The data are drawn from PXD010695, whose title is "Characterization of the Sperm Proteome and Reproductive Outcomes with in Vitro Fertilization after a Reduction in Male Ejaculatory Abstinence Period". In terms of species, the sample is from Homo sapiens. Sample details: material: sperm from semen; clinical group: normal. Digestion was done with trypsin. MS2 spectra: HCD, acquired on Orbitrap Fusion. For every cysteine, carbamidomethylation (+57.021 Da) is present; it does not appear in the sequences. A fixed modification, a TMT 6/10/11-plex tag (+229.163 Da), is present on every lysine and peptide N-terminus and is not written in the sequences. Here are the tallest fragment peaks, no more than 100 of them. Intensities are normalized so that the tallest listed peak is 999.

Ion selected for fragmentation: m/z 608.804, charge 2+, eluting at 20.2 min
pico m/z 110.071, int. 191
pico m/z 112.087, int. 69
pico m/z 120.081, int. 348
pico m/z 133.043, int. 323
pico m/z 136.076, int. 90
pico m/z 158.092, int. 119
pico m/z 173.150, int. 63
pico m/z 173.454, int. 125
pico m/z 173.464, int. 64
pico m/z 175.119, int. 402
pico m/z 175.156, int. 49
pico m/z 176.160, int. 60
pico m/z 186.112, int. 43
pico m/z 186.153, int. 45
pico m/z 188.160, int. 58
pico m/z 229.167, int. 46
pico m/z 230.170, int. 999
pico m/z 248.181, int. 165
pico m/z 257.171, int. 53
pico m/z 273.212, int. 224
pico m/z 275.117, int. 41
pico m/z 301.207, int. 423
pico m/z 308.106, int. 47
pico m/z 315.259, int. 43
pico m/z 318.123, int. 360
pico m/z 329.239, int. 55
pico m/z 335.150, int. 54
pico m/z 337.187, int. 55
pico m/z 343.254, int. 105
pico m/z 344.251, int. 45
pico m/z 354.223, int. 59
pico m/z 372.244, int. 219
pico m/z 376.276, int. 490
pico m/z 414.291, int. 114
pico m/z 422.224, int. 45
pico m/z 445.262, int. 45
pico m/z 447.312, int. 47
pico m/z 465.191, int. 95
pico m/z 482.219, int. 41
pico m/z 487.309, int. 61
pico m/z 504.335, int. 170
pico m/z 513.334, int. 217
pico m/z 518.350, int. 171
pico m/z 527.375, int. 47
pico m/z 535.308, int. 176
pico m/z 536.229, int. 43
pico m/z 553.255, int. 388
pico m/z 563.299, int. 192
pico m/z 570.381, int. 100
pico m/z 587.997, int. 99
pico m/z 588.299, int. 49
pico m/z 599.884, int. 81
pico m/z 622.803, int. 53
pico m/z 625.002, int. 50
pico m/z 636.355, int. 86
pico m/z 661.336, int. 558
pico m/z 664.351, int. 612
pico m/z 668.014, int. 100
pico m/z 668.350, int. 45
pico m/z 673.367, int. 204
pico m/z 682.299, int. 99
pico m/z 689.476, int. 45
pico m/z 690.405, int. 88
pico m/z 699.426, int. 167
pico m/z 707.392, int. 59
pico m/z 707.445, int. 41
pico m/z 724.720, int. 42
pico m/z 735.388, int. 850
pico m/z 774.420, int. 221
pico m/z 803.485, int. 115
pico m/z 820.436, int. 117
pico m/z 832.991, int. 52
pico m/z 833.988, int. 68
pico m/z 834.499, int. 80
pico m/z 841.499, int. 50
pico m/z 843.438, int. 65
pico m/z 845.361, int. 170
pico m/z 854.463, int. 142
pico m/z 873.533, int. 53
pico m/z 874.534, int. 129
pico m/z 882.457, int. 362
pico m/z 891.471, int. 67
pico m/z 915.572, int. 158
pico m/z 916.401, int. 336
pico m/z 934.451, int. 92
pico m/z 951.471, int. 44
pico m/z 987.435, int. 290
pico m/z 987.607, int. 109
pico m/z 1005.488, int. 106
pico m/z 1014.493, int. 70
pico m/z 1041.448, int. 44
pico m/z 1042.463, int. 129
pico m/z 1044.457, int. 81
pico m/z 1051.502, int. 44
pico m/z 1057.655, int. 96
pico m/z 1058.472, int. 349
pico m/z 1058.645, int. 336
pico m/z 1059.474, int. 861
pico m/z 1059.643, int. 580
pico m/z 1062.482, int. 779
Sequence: AAYEAFCR [confident, 99%]
Mods: only the fixed ones | Bond coverage: 7 of 7 | Source protein: Succinate-semialdehyde dehydrogenase, mitochondrial (ALDH5A1, P51649) | Position in protein: 104-111 | Neutral mass: 1215.593 Da
Peak annotations: 175.119 -> y1 | 335.150 -> y2 | 482.219 -> y3 | 553.255 -> y4 | 682.299 -> y5 | 845.361 -> y6 | 916.401 -> y7 | 301.207 -> b1 | 372.244 -> b2 | 535.308 -> b3 | 664.351 -> b4 | 735.388 -> b5 | 882.457 -> b6 | 158.092 -> y1-NH3 | 318.123 -> y2-NH3 | 465.191 -> y3-NH3 | 536.229 -> y4-NH3 | 273.212 -> a1 | 344.251 -> a2 | 636.355 -> a4 | 707.392 -> a5 | 854.463 -> a6 | 112.087 -> R-NH3 immonium | 120.081 -> F immonium | 133.043 -> C(cam) immonium | 136.076 -> Y immonium | 230.170 -> whole tag